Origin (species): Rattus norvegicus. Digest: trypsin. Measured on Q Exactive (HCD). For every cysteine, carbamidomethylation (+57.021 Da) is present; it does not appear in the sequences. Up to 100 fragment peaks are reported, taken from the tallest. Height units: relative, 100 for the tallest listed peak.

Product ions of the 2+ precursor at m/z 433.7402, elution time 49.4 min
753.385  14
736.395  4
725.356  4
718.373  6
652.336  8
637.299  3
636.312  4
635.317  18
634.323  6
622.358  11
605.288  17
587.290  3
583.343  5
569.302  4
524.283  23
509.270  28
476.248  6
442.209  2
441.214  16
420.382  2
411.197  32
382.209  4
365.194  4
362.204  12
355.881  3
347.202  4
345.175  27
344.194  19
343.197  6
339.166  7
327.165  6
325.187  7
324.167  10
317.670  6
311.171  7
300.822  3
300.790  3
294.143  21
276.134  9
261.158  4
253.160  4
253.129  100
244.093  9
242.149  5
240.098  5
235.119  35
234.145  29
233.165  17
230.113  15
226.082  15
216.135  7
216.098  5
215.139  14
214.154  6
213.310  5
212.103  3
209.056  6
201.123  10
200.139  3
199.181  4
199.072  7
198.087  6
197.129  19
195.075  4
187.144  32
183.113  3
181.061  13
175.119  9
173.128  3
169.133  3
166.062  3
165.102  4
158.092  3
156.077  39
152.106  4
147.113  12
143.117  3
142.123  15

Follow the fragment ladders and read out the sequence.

Since the precursor at m/z 433.7402 has charge 2+, its neutral mass is 865.466 Da.

We read the y series from the C-terminus, starting from water plus a proton (19.018):
y1 156.077: +137.059 = H
y2 253.129: +97.052 = P
y3 324.167: +71.038 = A
y4 411.197: +87.030 = S
y5 524.283: +113.086 = L/I
y6 652.336: +128.053 = Q
y7 753.385: +101.049 = T
MH+ - last y ion: 113.09 = L/I

b-ion ladder, read starting at the N-terminus, from a single proton (1.007):
b2 215.139: +214.132 = a gap consistent with L/I + T
b3 343.197: +128.058 = Q

Assigned peptide ITQLSAPH, theoretical mass 865.466 Da. The steps do not tell L from I, so the letters chosen there are not shown by the ladders.

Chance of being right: 99%
Peak annotations: 156.077 -> y1; 187.144 -> a2; 197.129 -> b2-H2O; 215.139 -> b2; 235.119 -> y2-H2O; 253.129 -> y2; 317.670 -> y6-H2O^2; 324.167 -> y3; 325.187 -> b3-H2O; 343.197 -> b3; 411.197 -> y4; 524.283 -> y5; 635.317 -> y6-NH3; 652.336 -> y6; 753.385 -> y7